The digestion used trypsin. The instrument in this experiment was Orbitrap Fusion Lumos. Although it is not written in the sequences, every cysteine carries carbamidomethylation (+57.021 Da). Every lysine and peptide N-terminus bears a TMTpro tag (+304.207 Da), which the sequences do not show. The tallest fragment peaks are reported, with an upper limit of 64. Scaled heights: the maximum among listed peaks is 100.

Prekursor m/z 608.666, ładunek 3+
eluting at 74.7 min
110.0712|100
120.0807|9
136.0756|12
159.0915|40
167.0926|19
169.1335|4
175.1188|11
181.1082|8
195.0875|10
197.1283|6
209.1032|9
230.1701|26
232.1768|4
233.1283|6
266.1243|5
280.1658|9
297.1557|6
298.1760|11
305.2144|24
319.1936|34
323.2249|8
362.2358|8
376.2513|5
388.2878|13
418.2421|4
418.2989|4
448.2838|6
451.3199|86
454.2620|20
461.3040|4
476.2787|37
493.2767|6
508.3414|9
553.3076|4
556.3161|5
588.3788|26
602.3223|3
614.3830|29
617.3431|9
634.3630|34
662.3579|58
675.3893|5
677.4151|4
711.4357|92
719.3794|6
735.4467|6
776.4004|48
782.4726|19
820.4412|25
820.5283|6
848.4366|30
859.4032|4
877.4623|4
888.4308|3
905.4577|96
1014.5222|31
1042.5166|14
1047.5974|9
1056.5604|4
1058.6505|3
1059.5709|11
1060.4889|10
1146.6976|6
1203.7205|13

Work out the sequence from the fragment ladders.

Neutral precursor mass: 1822.976 Da, from m/z 608.666 at charge 3+.

For the y series, read from the C-terminus and start from water plus a proton (19.018):
y1 451.3199: +432.3021 = K(+304.21)
y2 614.3830: +163.0631 = Y
y3 711.4357: +97.0527 = P
y4 782.4726: +71.0369 = A
Gap between the last y ion and the whole peptide (MH+): 1041.51 = a gap, left open

The b series is read from the N-terminus and starts from a proton (1.007):
b1 362.2358: +361.2285 = G with the terminal +304.21
b2 476.2787: +114.0429 = N
b3 662.3579: +186.0792 = W
b4 848.4366: +186.0787 = W
b5 905.4577: +57.0211 = G
b6 1042.5166: +137.0589 = H

The peptide in the match is GNWWGHAPYK, at 1822.976 Da by calculation.

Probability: 99%
Interpreted peaks:
  110.0712 imm(H)
  136.0756 imm(Y)
  159.0915 imm(W)
  167.0926 int(GH-CO)
  181.1082 int(HA-CO)
  195.0875 int(GH)
  209.1032 int(HA)
  266.1243 int(GHA)
  305.2144 intact tag
  362.2358 b1
  448.2838 a2
  451.3199 y1
  476.2787 b2
  614.3830 y2
  634.3630 a3
  662.3579 b3
  711.4357 y3
  782.4726 y4
  820.4412 a4
  848.4366 b4
  877.4623 a5
  888.4308 b5-NH3
  905.4577 b5
  1014.5222 a6
  1042.5166 b6